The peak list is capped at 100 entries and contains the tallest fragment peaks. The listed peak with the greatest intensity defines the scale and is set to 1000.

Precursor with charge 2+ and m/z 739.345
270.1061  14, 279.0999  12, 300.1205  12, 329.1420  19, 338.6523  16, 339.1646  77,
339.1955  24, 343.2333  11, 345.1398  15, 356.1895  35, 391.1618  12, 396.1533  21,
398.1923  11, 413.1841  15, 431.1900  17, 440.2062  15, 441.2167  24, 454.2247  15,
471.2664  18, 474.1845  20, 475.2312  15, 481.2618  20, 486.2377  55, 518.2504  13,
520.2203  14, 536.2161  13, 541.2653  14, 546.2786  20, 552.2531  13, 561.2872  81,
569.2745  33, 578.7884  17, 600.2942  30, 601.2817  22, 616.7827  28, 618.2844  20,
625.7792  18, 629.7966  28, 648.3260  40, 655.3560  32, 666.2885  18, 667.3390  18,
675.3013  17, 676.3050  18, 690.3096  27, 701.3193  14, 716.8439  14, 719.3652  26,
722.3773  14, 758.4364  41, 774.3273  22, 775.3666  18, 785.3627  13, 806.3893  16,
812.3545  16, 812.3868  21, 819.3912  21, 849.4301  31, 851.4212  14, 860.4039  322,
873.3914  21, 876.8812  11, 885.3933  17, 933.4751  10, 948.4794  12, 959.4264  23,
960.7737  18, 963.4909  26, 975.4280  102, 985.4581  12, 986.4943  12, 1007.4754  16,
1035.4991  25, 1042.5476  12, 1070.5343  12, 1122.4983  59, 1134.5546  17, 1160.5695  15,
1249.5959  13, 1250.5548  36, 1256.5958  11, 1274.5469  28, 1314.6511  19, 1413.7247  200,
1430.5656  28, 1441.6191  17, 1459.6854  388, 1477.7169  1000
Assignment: QVQFDPDSPETSK
Match probability: 99%
Modifications: none
Monoisotopic mass: 1476.6733 Da
Cleavages seen: 7 of 12
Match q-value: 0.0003
Order not shown by the fragments: P6-D7, P9-K13
Annotated peaks:
m/z 300.1205: int. PDS
m/z 339.1646: b(3)-NH3+
m/z 356.1895: b(3)+
m/z 391.1618: int. QFD
m/z 486.2377: b(4)-NH3+
m/z 561.2872: y(5)+
m/z 616.7827: y(11)-H2O++
m/z 618.2844: b(5)+
m/z 625.7792: y(11)++
m/z 648.3260: y(6)+
m/z 675.3013: y(12)++
m/z 812.3545: b(7)-H2O+
m/z 860.4039: y(8)+
m/z 975.4280: y(9)+
m/z 1122.4983: y(10)+
m/z 1250.5548: y(11)+

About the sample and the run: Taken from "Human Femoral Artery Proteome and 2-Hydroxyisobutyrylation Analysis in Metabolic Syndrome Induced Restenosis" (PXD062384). Organism: Homo sapiens. Digestion of the proteins employed trypsin. Data acquired on timsTOF Pro. Processing: isotope clusters collapsed and converted to charge 1; other peaks left as measured.